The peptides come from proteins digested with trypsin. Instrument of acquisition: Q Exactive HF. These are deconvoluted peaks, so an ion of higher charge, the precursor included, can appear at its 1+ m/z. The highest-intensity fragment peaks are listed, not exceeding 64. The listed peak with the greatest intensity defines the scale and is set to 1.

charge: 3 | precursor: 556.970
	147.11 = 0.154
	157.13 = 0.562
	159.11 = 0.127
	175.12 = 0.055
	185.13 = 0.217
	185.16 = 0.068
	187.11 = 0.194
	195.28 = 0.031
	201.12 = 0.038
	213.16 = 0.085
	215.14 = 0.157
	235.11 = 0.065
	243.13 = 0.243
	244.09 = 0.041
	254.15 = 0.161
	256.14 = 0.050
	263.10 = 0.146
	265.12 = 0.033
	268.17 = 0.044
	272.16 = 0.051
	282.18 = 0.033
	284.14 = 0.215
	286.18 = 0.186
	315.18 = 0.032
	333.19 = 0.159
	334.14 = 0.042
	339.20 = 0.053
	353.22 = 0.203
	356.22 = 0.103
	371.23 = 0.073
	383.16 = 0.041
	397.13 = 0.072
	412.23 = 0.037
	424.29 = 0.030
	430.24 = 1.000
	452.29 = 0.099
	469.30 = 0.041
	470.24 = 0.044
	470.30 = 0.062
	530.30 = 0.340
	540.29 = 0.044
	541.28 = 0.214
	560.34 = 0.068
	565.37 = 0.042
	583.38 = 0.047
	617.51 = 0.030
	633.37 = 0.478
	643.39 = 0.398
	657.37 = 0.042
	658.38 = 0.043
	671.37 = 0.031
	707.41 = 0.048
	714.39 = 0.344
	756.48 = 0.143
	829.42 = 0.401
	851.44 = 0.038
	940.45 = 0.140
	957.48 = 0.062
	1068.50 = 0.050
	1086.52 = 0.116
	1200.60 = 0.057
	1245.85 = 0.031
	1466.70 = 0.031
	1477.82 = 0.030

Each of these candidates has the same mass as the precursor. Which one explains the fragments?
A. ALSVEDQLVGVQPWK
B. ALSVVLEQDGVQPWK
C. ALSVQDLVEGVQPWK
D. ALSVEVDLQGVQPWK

Candidate B, ALSVVLEQDGVQPWK. Matching the b and y ions to the spectrum gives 8 for A, 13 for B, 8 for C and 8 for D.

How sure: almost certain, 99%
Annotation: y1 +K (147.11) | y2 +W (333.19) | y3 +P (430.24) | y5 +VQ (657.37) | y6 +G (714.39) | y7 +D (829.42) | y8 +Q (957.48) | y9 +E (1086.52) | b2 +AL (185.13) | b3 +S (272.16) | b4 +V (371.23) | b5 +V (470.30) | b6 +L (583.38) | y2-H2O (315.18) | y3-H2O (412.23) | y4-H2O (540.29) | y4-NH3 (541.28) | y8-NH3 (940.45) | y8-H2O^2 (470.24) | y9-H2O (1068.50) | b3-H2O (254.15) | b4-H2O (353.22) | b5-H2O (452.29) | b6-H2O (565.37) | a2 (157.13) | int. SV-CO (159.11) | int. VL-CO (185.16) | int. SV (187.11) | int. LS (201.12) | int. VL (213.16) | int. LE-CO (215.14) | int. LE (243.13) | int. QD (244.09) | int. PW-CO (256.14) | int. SVV-H2O (268.17) | int. PW (284.14) | int. SVV (286.18)